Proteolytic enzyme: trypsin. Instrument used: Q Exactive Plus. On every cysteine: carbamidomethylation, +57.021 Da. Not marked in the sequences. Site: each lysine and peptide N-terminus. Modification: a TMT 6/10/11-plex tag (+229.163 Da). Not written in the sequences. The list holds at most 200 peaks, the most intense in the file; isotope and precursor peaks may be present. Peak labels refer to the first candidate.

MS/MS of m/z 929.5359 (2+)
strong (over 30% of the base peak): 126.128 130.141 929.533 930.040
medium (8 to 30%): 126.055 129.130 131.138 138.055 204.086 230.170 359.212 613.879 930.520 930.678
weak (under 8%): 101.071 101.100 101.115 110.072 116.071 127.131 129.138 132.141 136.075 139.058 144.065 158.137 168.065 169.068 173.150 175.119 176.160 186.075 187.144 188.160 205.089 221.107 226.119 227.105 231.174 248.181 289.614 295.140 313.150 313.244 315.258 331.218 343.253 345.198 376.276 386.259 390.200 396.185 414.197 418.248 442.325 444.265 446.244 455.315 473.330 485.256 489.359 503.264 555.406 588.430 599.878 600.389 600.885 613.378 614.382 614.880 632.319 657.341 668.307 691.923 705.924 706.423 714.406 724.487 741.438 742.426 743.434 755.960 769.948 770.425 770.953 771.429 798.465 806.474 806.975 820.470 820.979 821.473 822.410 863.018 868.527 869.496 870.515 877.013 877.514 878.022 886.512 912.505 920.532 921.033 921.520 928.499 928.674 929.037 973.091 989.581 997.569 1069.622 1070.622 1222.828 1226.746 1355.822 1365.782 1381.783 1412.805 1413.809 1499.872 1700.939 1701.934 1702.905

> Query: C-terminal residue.
That is serine (S).

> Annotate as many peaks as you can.
y6	632.32
y7 +K	989.58
y11	1355.82
y13 +SG	1499.87
b1 +E	359.21
b2 +S	446.24
b3 +G	503.26
b5 +PG	657.34
b6 +L	770.43
b7 +V	869.50
b8 +K	1226.75
b8++	613.88
b10++ +PS	705.92
b11++ +Q	769.95
b12++ +T	820.47
b13++ +L	877.01
y13-H2O++	741.44
b3-H2O	485.26
a1	331.22
a2	418.25
a6	742.43
precursor-H2O++	920.53
precursor++	929.53
int(PSQ-H2O)	295.14
int(PSQ)	313.15
int(PSQT)	414.20
int(PGLVK)	724.49
immonium Q	101.07
tag ion	230.17
reporter ion	126.13
reporter ion	127.13
reporter ion	129.13
reporter ion	129.14
reporter ion	130.14
reporter ion	131.14
reporter ion 13C	132.14
tag ion 13C	231.17
b8++ 13C	614.38
b8++ 13C2	614.88
b10++ 13C	706.42
a6 13C	743.43
b6 13C	771.43
b12++ 13C	820.98
b12++ 13C2	821.47
b13++ 13C	877.51
b13++ 13C2	878.02
precursor-H2O++ 13C	921.03
precursor++ 13C	930.04

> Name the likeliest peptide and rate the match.
1) ESGPGLVKPSQTLS (0.99)

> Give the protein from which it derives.
Ig mu chain C region (IGHM, A0A3Q2H908), residues 25 to 38; number of other genes with the same peptide: 5.

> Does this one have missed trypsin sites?
None were missed.

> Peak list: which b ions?
b1, b2, b3, b5, b6, b7, b8, b10, b11, b12 and b13.